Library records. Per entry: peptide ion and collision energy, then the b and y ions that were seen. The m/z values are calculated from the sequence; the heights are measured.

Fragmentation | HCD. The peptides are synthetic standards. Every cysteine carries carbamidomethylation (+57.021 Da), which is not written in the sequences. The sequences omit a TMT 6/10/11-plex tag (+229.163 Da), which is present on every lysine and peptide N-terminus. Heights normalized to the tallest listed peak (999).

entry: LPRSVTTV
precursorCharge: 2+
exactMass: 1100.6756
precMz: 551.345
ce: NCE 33
mz: [118.086, 219.134, 320.182, 342.224, 343.254, 391.758, 442.282, 492.806, 759.436, 782.509, 883.556]
rel: [80, 509, 90, 140, 749, 140, 280, 639, 999, 50, 110]
assignment: ["y1", "y2", "y3", "b4(2+)", "b1", "b5(2+)", "b6(2+)", "b7(2+)", "y7", "b5", "b6"]

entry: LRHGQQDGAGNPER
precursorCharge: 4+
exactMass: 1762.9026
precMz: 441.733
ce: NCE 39
mz: [175.119, 201.111, 250.181, 274.503, 304.162, 318.711, 343.254, 347.222, 355.531, 374.539, 401.214, 411.251, 475.280, 499.355, 515.257, 532.794, 561.304, 572.279, 596.823, 625.334, 643.316, 682.355, 700.337]
rel: [480, 290, 20, 20, 240, 60, 30, 120, 110, 60, 909, 260, 200, 40, 120, 789, 999, 250, 230, 270, 40, 50, 20]
assignment: ["y1", "y3(2+)", "b2(2+)", "b5(3+)", "y2", "b3(2+)", "b1", "b4(2+)", "b7(3+)", "b8(3+)", "y3", "b5(2+)", "b6(2+)", "b2", "y4", "b7(2+)", "b8(2+)", "y5", "b9(2+)", "b10(2+)", "y6", "b11(2+)", "y7"]

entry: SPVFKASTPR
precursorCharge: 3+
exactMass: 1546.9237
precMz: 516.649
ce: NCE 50
mz: [175.119, 266.148, 272.172, 317.202, 373.219, 414.255, 444.777, 460.251, 509.328, 513.323, 518.311, 531.289, 544.847, 567.845, 588.363, 616.372, 660.392, 687.413, 888.546, 1035.615, 1134.683]
rel: [829, 40, 480, 999, 80, 70, 30, 140, 280, 529, 50, 200, 70, 20, 40, 100, 240, 40, 50, 60, 20]
assignment: ["y1", "y5(2+)", "y2", "b1", "y3", "b2", "y6(2+)", "y4", "b5(2+)", "b3", "y7(2+)", "y5", "b6(2+)", "y8(2+)", "b7(2+)", "y9(2+)", "b4", "b9(2+)", "y6", "y7", "y8"]

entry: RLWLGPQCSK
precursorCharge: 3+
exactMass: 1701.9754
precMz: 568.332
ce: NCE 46
mz: [193.639, 250.181, 343.221, 376.276, 386.271, 399.763, 428.274, 463.308, 476.800, 499.355, 540.829, 623.338, 685.435, 751.397, 798.519, 848.450, 855.540, 905.471, 952.593, 1018.555, 1080.652]
rel: [340, 82, 165, 474, 598, 82, 258, 876, 144, 165, 134, 999, 350, 258, 144, 144, 288, 196, 41, 51, 41]
assignment: ["b1(2+)", "b2(2+)", "b3(2+)", "y1", "b1", "b4(2+)", "b5(2+)", "y2", "b6(2+)", "b2", "b7(2+)", "y3", "b3", "y4", "b4", "y5", "b5", "y6", "b6", "y7", "b7"]